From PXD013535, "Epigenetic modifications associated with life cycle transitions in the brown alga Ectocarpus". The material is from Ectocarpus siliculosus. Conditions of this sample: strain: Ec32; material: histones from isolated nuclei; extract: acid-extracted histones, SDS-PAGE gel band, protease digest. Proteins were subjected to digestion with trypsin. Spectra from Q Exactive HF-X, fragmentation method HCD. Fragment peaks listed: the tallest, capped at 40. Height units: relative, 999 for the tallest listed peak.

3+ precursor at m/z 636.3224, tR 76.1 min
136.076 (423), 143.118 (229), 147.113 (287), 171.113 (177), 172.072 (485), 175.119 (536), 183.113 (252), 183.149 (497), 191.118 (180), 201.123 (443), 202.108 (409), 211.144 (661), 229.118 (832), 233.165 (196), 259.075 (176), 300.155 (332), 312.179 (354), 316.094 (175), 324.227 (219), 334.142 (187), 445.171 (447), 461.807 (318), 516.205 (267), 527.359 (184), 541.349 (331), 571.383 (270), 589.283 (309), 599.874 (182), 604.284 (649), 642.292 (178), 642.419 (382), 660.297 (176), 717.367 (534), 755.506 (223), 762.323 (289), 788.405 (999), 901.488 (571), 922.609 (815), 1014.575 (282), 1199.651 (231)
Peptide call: LDAFSC(pam)GQLLAIYEHR
Confidence in the match: 70%
Interpreted peaks:
175.119  y1
312.179  y2
604.284  y4
717.367  y5
788.405  y6
901.488  y7
1014.575  y8
1199.651  y10
229.118  b2
300.155  b3
201.123  a2
334.142  int(DAF)
136.076  immonium Y